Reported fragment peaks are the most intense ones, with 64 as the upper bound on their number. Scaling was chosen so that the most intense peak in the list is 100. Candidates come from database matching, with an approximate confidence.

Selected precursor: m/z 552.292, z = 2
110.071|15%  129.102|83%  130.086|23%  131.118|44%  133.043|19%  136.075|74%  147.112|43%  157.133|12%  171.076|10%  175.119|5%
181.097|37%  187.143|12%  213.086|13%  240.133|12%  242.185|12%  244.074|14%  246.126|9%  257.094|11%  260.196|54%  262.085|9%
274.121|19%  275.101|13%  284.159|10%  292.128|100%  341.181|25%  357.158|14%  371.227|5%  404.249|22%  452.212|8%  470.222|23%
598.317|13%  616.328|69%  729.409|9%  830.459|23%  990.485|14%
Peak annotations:
  147.112 y1 +K
  404.249 y3 +KE
  616.328 y5 +PD
  729.409 y6 +L
  830.459 y7 +T
  990.485 y8 +C(cam)
  274.121 b2 +IC(cam)
  129.102 y1-H2O
  130.086 y1-NH3
  598.317 y5-H2O
  357.158 b3-H2O
  246.126 a2
  341.181 PDK internal
  470.222 PDKE internal
  133.043 imm(C(cam))
ID: IC(cam)TLPDKEK
Match probability: 0.99
Molecular formula: C47H82N12O16S; Theoretical neutral mass: 1102.5692 Da; Matched intensity: 46%; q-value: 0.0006; Taxon: Rattus norvegicus; Precursor neutral mass: 1102.569 Da; Stretches of unproven order: P5-D6, K7-E8

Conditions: This one is from Rattus norvegicus. Sample conditions: method: nanoLC-MS/MS, data-dependent acquisition, label-free. Enzyme: trypsin.